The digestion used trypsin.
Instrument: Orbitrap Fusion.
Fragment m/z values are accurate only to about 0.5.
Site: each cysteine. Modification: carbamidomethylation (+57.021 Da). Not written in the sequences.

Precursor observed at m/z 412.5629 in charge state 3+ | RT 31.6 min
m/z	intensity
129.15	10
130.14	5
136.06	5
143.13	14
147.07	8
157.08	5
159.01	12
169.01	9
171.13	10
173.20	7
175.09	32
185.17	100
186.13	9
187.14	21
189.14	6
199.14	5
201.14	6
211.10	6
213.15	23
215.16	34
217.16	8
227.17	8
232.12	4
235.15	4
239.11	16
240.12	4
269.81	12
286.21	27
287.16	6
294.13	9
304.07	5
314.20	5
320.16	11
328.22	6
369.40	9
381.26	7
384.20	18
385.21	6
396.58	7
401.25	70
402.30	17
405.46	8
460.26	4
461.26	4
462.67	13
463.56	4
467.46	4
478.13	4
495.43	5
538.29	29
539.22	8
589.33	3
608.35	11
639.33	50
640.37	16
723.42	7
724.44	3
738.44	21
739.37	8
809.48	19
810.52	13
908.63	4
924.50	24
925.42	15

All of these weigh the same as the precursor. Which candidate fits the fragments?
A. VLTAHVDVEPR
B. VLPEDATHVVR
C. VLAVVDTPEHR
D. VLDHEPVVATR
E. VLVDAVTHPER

E; VLVDAVTHPER.

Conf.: confident
Labelled peaks:
m/z 175.09: y1
m/z 185.17: a2
m/z 201.14: y3²⁺
m/z 213.15: b2
m/z 269.81: y4²⁺
m/z 286.21: y2-H2O
m/z 320.16: y5²⁺
m/z 384.20: y3-NH3
m/z 385.21: y3-NH3 iso1
m/z 401.25: y3
m/z 402.30: y3 iso1
m/z 405.46: y7²⁺
m/z 462.67: y8²⁺
m/z 538.29: y4
m/z 539.22: y4 iso1
m/z 639.33: y5
m/z 640.37: y5 iso1
m/z 738.44: y6
m/z 739.37: y6 iso1
m/z 809.48: y7
m/z 810.52: y7 iso1
m/z 924.50: y8
m/z 925.42: y8 iso1